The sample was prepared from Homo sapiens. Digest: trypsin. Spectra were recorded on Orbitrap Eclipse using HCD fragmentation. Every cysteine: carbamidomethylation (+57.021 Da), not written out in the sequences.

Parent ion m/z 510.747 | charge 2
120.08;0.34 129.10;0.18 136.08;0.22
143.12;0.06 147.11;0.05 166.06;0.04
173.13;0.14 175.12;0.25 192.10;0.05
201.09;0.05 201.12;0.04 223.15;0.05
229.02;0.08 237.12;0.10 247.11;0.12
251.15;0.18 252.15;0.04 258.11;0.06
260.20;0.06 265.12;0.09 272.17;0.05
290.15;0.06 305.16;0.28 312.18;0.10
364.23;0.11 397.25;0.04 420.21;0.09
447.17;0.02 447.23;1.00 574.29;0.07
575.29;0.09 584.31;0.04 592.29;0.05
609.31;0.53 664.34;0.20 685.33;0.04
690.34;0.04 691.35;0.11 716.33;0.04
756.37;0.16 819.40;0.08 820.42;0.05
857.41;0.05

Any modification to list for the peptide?
None.

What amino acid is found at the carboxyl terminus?
R, arginine.

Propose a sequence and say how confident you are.
YTFPAEHR (very strong, 99%)

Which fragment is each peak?
120.08: imm. F, 136.08: imm. Y, 175.12: y1, 201.09: internal AE, 237.12: a2, 247.11: b2-H2O, 265.12: b2, 305.16: y5++, 312.18: y2, 420.21: y7-H2O++, 592.29: y5-NH3, 609.31: y5, 756.37: y6, 857.41: y7

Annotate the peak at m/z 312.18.
The annotation at m/z 312.18 is y2, which stands for the last 2 residues (HR), charge 1+.